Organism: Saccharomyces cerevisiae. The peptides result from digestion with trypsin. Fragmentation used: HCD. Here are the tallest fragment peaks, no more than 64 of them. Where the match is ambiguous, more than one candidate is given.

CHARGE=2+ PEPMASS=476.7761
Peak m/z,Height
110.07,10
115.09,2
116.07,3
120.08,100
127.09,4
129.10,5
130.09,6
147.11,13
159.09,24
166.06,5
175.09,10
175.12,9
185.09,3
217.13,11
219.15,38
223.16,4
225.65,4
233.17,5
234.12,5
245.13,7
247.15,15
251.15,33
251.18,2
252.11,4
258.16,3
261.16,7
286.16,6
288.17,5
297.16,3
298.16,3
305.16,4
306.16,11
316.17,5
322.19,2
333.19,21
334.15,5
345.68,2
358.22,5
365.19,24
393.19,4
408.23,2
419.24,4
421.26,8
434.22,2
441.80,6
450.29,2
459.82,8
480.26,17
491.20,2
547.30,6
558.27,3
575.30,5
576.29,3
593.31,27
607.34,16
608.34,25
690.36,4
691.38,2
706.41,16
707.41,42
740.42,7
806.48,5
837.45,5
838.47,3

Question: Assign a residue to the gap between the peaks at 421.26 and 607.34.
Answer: gap=186.08; residue=tryptophan (W); residue mass=186.08

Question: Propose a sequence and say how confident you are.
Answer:
#1 FVVWVFR - 95%

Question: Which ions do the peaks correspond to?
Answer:
175.12 y1
322.19 y2
421.26 y3
607.34 y4
706.41 y5
247.15 b2
305.16 y2-NH3
219.15 a2
120.08 imm F
159.09 imm W
Likely interfering peptide: LHNLDPFIFWK/3 at m/z 477.26, with y1 147.11, b2 251.15, y2 333.19, b3 365.19, y3 480.26, b6 690.36, y5 740.42